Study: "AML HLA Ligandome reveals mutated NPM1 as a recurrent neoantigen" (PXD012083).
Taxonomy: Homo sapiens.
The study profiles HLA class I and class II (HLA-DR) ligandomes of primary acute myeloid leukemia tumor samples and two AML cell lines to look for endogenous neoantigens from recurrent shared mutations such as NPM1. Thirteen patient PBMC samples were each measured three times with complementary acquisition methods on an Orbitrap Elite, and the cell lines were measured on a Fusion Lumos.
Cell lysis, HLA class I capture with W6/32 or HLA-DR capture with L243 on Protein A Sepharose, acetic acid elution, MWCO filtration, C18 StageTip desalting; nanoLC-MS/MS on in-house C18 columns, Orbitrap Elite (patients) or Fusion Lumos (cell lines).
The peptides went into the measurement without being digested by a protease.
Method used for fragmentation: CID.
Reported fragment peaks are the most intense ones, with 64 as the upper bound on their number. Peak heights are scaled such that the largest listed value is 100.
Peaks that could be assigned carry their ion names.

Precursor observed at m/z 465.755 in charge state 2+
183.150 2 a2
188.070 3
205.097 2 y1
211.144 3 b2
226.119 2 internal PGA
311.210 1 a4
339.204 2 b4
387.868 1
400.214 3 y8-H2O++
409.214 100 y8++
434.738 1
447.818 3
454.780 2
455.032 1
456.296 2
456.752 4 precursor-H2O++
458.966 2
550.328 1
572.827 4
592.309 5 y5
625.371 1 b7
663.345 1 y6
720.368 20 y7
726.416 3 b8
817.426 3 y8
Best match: LPGAGKTTW
Probability correct: 99%
Elemental formula: C43H67N11O12 | Calculated mass: 929.4971 Da | Explained intensity: 88% | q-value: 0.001 | Protein's organism: Homo sapiens